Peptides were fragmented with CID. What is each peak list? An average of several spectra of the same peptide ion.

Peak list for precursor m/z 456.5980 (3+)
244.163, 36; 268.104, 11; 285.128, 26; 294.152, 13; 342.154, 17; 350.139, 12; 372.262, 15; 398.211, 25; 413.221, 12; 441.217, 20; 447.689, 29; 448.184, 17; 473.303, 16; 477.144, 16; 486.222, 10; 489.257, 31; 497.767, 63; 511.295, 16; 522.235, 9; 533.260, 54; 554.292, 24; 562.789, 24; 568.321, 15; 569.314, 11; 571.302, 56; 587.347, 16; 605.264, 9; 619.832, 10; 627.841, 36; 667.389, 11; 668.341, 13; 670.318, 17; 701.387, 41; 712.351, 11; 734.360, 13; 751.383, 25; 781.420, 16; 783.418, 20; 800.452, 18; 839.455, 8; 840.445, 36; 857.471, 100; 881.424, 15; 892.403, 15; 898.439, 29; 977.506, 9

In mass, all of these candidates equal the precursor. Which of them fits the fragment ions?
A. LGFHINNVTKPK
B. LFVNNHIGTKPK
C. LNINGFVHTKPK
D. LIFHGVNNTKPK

Answer: D
Matched b and y ions: 6 for A, 4 for B, 4 for C and 14 for D.

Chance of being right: 99%
Ion assignments: y8 at 857.471; y9++ at 497.767; y10++ at 571.302; y6 at 701.387; y11++ at 627.841; y2 at 244.163; y8-NH3 at 840.445; y9-NH3++ at 489.257; internal FH at 285.128; internal IFH at 398.211; y10-NH3++ at 562.789; b10-NH3++ at 554.292; y7-NH3 at 783.418; internal FHGV at 441.217; y7 at 800.452; internal FHG at 342.154; b4 at 511.295; y4 at 473.303; y5 at 587.347; b7 at 781.420; b5 at 568.321; y3 at 372.262; internal HGV at 294.152; b6 at 667.389; b5 iso1 at 569.314; y9-NH3 at 977.506; y8-H2O at 839.455